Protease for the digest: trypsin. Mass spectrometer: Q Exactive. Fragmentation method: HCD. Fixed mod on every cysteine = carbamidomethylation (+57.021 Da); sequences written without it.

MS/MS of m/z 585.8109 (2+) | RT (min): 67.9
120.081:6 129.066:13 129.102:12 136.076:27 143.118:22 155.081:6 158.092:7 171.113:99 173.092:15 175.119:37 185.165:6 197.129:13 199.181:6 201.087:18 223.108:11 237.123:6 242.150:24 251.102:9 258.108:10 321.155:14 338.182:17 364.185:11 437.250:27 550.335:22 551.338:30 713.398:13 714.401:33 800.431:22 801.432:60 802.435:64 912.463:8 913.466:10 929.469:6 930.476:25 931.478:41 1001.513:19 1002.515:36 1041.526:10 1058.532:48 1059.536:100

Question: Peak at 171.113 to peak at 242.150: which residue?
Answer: The gap equals 71.037 and corresponds to alanine (A), which has a residue mass of 71.037.

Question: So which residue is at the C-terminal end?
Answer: Arginine, written R.

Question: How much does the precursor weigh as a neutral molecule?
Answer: The neutral mass is 1169.607 Da, from (m/z − 1.00728) × 2.

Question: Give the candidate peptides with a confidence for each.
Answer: LGAESYIVYR (99%)

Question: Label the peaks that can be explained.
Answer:
136.076: imm(Y)
143.118: a2
158.092: y1-17
171.113: b2
175.119: y1
242.150: b3
258.108: internal GAE
321.155: y2-17
338.182: y2
364.185: internal SYI
437.250: y3
550.335: y4
713.398: y5
800.431: y6
929.469: y7

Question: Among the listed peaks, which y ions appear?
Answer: y1, y2, y3, y4, y5, y6 and y7.

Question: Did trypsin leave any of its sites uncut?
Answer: Count: 0.